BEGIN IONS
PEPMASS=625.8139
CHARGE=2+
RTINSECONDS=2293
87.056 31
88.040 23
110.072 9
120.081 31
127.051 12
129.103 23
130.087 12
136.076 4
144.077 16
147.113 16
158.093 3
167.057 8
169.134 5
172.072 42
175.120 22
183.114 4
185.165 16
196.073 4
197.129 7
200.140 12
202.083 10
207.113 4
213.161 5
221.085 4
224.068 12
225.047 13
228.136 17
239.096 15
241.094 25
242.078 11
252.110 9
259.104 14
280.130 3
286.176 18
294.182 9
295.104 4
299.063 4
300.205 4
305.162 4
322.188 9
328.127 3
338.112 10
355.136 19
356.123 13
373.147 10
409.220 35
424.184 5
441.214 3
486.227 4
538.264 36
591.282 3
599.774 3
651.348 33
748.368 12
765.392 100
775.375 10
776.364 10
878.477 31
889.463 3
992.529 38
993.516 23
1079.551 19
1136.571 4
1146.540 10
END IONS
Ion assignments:
- y1 +R, 175.120
- y2 +F, 322.188
- y3 +S, 409.220
- y4 +E, 538.264
- y5 +L, 651.348
- y6 +N, 765.392
- y7 +I, 878.477
- y9 +SN, 1079.551
- y10 +G, 1136.571
- b2 +NG, 172.072
- b3 +S, 259.104
- b4 +N, 373.147
- b5 +I, 486.227
- y1-NH3, 158.093
- y2-NH3, 305.162
- y6-NH3, 748.368
- b3-H2O, 241.094
- b3-NH3, 242.078
- b4-H2O, 355.136
- b4-NH3, 356.123
- a1, 87.056
- a2, 144.077
- int. NI-CO, 200.140
- int. SN, 202.083
- int. NI, 228.136
- imm(F), 120.081
Best match: NGSNINLESFR (99%)
Modifications: none
Formula: C52H83N17O19
Precursor error: +6.5 ppm
Source protein: PH domain-containing protein DDB_G0275795 (DDB_G0275795, Q1ZXL0)
Protein positions: 472-482
Protein's organism: Dictyostelium discoideum
Measured neutral mass: 1249.613 Da

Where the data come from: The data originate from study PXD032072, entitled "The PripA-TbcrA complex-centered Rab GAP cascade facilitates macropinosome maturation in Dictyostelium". The specimen is from Dictyostelium discoideum. Digestion was done with trypsin. Fragmentation by HCD; spectra measured on Q Exactive.